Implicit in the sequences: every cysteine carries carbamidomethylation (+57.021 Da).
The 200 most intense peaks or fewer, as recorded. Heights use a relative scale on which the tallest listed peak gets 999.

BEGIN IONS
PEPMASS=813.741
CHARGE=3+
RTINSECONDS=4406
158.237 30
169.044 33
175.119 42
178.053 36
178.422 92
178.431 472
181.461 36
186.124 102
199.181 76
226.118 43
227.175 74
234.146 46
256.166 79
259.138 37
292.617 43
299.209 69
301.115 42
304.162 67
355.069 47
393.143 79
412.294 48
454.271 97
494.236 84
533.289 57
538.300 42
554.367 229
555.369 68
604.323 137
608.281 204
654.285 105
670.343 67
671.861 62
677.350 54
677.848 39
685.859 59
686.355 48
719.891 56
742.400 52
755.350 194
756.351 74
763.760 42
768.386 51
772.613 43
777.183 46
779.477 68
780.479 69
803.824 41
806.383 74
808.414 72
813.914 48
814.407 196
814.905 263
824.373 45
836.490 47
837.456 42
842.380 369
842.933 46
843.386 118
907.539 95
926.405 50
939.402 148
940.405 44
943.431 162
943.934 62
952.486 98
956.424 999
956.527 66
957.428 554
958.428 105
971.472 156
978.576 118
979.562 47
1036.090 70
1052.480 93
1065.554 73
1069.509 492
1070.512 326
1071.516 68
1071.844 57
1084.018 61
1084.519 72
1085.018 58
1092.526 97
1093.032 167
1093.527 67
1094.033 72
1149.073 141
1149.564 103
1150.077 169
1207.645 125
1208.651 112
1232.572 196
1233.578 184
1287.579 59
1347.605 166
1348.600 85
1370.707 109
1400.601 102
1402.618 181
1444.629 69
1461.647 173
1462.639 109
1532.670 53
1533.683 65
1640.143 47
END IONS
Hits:
1. AALGKLPQQANDYLNSFNW(+3.99)ER (good)
Modified residues: oxidation to kynurenine on W19 | Theoretical neutral mass: 2438.1979 Da | Cleavages seen: 16 of 20 | Organism: Homo sapiens | Observed mass: 2438.201 Da
Annotation: 175.12 y1; 304.16 y2; 494.24 y3; 608.28 y4; 755.35 y5; 842.38 y6; 956.42 y7; 1069.51 y8; 1232.57 y9; 1347.61 y10; 1461.65 y11; 1532.67 y12; 943.43 y15++; 1092.53 y18++; 1149.07 y19++; 256.17 b3; 554.37 b6; 779.48 b8; 907.54 b9; 454.27 b9++; 978.58 b10; 1207.65 b12; 604.32 b12++; 1370.71 b13; 685.86 b13++; 742.40 b14++; 842.93 b16++; 824.37 y6-H2O; 939.40 y7-NH3; 1052.48 y8-NH3; 1084.02 y18-NH3++; 538.30 b11-NH3++; 677.35 b13-NH3++; 186.12 int. GK; 226.12 int. PQ; 299.21 int. LGK; 301.12 int. AND; 393.14 int. NDY; 412.29 int. LGKL; 654.29 int. PQQAND; 555.37 b6 M+1; 677.85 b13-NH3++ M+1; 686.36 b13++ M+1; 756.35 y5 M+1; 843.39 y6 M+1; 940.41 y7-NH3 M+1; 943.93 y15++ M+1; 957.43 y7 M+1; 958.43 y7 M+2; 1070.51 y8 M+1; 1071.52 y8 M+2; 1084.52 y18-NH3++ M+1; 1085.02 y18-NH3++ M+2; 1093.03 y18++ M+1; 1093.53 y18++ M+2; 1094.03 y18++ M+3; 1208.65 b12 M+1; 1233.58 y9 M+1; 1348.60 y10 M+1; 1462.64 y11 M+1; 1533.68 y12 M+1

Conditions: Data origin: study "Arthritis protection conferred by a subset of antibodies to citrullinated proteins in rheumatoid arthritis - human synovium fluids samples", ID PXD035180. The sample was taken from Homo sapiens. Synovial fluid from rheumatoid arthritis patients was subjected to immunoprecipitation with monoclonal anti-citrullinated protein antibodies (E4, L2, and the non-citrulline-binding mutant E4m) to identify captured proteins. Sample details: material: synovial fluid, immunoprecipitated; clinical group: rheumatoid arthritis. Enzyme used for proteolysis: trypsin. The spectra come from Orbitrap Fusion Lumos, and fragmentation was by HCD.